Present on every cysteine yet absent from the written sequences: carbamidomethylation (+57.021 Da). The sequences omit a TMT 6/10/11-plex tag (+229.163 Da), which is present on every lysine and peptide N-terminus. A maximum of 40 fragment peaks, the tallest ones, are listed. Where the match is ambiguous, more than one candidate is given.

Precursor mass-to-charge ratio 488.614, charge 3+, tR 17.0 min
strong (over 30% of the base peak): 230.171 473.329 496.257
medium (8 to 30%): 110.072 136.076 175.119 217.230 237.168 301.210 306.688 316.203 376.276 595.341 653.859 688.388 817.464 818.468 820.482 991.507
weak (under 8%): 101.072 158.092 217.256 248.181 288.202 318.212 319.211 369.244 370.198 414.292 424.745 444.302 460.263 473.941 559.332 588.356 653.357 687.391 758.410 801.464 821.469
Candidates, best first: {"RPEYTDPK": "90%"}
Molecular formula: C60[13C]8H108N14[15N]2O19; Theoretical neutral mass: 1462.8186 Da; Bond coverage: 4 of 7; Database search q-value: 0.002; Source protein: B9 domain-containing protein 1 (B9d1, P0C5J2); Species: Rattus norvegicus; Measured neutral mass: 1462.820 Da
Peak assignments:
  136.076 Imm-Y
  230.171 cleaved tag
  237.168 y2^2
  306.688 b3^2
  376.276 y1
  473.329 y2
  496.257 b6^2
  588.356 y3
  595.341 b3-NH3
  758.410 b4-NH3
  991.507 b6

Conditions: This one is from Rattus norvegicus. The sample: material: adenohypophysis; multiplexed conditions: negative control and GnRH (gonadorelin) treated. Enzyme used for proteolysis: trypsin. Tandem mass spectra were obtained on Q Exactive HF by means of HCD fragmentation.